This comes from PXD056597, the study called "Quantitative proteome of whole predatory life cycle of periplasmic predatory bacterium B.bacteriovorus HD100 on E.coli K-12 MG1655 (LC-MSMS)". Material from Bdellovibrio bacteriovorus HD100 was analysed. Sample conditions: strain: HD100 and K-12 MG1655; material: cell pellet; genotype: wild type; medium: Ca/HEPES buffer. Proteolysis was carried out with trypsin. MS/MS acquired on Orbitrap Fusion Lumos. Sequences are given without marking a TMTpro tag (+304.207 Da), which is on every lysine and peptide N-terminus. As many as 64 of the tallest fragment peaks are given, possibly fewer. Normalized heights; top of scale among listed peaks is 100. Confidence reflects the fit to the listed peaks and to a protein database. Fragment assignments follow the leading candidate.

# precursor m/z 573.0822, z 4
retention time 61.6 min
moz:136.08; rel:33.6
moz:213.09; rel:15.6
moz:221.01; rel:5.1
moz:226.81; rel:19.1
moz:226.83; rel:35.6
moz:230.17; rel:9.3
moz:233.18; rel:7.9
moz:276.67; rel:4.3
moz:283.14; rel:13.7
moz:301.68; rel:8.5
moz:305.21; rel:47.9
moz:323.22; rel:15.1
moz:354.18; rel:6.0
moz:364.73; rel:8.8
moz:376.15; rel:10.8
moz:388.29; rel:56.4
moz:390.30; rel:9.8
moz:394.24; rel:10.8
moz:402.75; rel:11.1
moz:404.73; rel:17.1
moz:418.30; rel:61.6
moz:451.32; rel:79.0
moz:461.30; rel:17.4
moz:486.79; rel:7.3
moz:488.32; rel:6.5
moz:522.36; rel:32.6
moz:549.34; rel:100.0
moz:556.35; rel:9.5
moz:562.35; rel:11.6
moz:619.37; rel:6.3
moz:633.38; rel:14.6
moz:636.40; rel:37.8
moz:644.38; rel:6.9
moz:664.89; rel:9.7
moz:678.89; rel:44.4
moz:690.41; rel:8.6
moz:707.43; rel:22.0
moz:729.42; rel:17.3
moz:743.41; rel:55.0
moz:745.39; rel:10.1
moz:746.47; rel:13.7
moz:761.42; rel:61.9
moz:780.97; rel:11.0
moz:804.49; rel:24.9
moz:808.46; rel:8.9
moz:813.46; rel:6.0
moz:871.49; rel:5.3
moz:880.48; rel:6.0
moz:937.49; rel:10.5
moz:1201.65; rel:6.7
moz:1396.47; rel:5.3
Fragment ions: 136.08 immonium Y; 213.09 PD internal; 283.14 PAN internal; 305.21 intact tag; 354.18 PANA internal; 376.15 PDY internal; 390.30 a1; 394.24 y5-NH3²⁺; 402.75 y5²⁺; 418.30 b1; 451.32 y1; 522.36 y2; 549.34 b2; 562.35 KE internal; 619.37 y3-NH3; 636.40 y3; 678.89 b6²⁺; 690.41 y4-NH3; 707.43 y4; 743.41 b7²⁺; 761.42 b4; 804.49 y5; 813.46 y9-H2O²⁺; 937.49 PDYKE internal
Match: LMPDYKEPANAK (0.99)
Monoisotopic mass: 2288.3020 Da | Precursor mass error: -1.0 ppm | Intensity explained: 68% | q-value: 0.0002 | Source protein: Photosynthetic reaction center cytochrome c subunit (Bd1146, Q6MNU0) | Species: Bdellovibrio bacteriovorus | Stretches of unproven order: P3-D4, Y5-K6